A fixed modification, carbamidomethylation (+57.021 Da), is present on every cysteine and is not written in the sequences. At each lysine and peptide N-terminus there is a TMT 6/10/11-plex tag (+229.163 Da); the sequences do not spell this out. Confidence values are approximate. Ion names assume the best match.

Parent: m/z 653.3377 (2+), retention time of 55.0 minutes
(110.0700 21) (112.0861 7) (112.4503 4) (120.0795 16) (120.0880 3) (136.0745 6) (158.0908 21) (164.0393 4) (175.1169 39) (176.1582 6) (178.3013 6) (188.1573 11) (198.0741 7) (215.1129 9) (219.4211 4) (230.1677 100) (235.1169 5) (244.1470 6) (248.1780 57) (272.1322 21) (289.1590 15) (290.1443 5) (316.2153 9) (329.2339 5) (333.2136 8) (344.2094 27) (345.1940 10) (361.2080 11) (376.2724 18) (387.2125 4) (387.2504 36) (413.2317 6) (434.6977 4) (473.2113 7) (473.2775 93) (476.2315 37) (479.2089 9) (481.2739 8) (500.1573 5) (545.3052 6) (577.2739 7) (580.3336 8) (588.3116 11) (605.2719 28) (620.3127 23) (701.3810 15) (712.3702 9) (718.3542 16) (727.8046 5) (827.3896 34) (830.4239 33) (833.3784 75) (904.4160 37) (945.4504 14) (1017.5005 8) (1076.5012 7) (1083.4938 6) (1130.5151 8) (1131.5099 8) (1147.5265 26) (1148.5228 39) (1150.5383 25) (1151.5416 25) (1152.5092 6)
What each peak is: 112.0861: imm R-NH3 | 158.0908: y1-NH3 | 175.1169: y1 | 215.1129: y2-NH3 | 230.1677: intact tag | 272.1322: y3-NH3 | 289.1590: y3 | 333.2136: a1 | 361.2080: b1 | 413.2317: int IDAI | 473.2775: y5 | 476.2315: b2 | 577.2739: a3 | 605.2719: b3 | 701.3810: y7 | 718.3542: b4 | 830.4239: y8 | 833.3784: b5 | 904.4160: b6 | 945.4504: y9 | 1017.5005: b7
Putative peptide: MDEIDAIGGR - 0.99
Mods: only the fixed ones; Precursor error: +0.8 ppm; Organism: Homo sapiens; Order not shown by the fragments: none

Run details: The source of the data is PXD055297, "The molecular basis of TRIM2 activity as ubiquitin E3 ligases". Species listed for the study: Homo sapiens and Mus musculus. The study identifies ubiquitination substrates of the E3 ligase TRIM2 with ubiquitin-specific proximity labelling and TMT proteomics in transfected HEK293-T cells, maps TMEM106B ubiquitination sites and interactors, and profiles the full proteome of wild type versus TRIM2/TRIM3 double knockout mouse stem cell-derived neurons. Conditions of this sample: method: TMT isobaric labelling, high pH reversed-phase fractionation, nanoLC-MS/MS DDA; fraction: fraction 7. For digestion, trypsin was used. Which fragmentation method? HCD.